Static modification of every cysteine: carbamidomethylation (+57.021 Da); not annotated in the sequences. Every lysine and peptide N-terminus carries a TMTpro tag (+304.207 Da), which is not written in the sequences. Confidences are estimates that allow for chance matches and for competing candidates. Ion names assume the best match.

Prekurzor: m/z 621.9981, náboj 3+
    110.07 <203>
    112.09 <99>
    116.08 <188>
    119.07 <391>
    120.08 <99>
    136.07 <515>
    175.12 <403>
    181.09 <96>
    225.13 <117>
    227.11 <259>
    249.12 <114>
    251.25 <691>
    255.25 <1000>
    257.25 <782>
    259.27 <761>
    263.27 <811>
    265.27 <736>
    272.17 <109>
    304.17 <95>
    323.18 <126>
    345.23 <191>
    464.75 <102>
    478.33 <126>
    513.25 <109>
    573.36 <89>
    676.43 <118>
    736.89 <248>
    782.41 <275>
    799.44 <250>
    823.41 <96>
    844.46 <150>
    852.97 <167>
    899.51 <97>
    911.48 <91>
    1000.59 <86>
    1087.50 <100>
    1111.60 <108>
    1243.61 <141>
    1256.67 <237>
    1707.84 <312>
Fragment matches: y_1 +R (175.12); y_2 +E (304.17); y_4 +RL (573.36); y_6 +PE (799.44); y_7^2 +E (464.75); y_10 +QSL (1256.67); y_12^2 +TD (736.89); b_5 (823.41); y_6-NH3 (782.41); y_7-NH3 (911.48); y_9-NH3 (1111.60); imm. R-NH3 (112.09)
Candidate: STDQSLEPERLER
Probability: 0.99
Modifications: only the fixed ones
Chemical formula: C71[13C]7H131N21[15N]2O29
Monoisotopic mass: 1862.9659 Da
Backbone bonds with an ion: 8 of 12
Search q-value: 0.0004
Precursor neutral mass: 1862.972 Da
Residues the ladder does not order: T2-D3, Q4-S5, P8-E9, R10-L11

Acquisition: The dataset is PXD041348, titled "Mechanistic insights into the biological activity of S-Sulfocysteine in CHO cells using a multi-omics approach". The sample is from Cricetulus griseus. Sample details: run type: fraction series; strain: CHO-K1 GS; material: cells; extract: tryptic peptides, high pH reversed-phase fraction; fraction: fraction 1. The sample was digested using trypsin. Note that the instrument was timsTOF Pro.